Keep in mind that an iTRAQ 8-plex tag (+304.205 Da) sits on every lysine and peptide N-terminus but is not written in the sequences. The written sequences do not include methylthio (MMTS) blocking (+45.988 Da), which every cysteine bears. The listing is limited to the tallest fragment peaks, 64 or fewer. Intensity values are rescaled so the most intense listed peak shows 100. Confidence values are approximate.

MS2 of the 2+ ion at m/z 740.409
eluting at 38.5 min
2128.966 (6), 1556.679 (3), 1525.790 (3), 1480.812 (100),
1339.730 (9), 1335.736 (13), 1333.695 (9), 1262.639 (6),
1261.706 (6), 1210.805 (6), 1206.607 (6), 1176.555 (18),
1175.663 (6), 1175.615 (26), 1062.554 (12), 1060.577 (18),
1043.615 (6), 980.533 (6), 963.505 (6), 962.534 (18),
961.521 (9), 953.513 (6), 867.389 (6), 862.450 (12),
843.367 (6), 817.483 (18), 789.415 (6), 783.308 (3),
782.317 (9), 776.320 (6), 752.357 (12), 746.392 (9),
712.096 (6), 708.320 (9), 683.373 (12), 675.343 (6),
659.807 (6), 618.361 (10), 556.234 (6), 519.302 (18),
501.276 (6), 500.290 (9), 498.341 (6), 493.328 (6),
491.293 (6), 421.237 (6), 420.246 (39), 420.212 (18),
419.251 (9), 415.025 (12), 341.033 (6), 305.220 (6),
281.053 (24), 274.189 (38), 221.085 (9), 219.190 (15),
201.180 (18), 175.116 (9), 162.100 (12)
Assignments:
mz,ion
175.116,y1 +R
274.189,y2 +V
500.290,y4 +PE
862.450,y7 +QAY
961.521,y8 +V
1060.577,y9 +V
420.246,b1 +D
519.302,b2 +V
817.483,b5 +VQA
980.533,b6 +Y
1206.607,b8 +PE
962.534,b6-H2O
963.505,b6-NH3
Rank 1: DVVQAYPEVR
Reliability: high, 99%
Modifications: only the fixed ones
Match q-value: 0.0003
Source protein: ATP-dependent RNA helicase A (DHX9, Q08211)
Species: Homo sapiens
Residues the ladder does not order: Q4-A5, P7-E8

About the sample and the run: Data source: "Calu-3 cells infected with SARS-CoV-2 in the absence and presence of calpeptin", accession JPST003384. In terms of species, the sample is from Homo sapiens. The study examines how the proteome of the human lung adenocarcinoma cell line Calu-3 changes on SARS-CoV-2 infection. Infection was done with and without calpeptin, a cysteine protease inhibitor that acts on the viral protease Mpro and on host cathepsin L and calpain. Each sample was fractionated, apparently by cation exchange, and the fractions were analysed by LC-MS/MS. Experimental condition: strain: Calu-3; material: cells. The peptides come from proteins digested with trypsin. The spectra were recorded on TripleTOF 5600.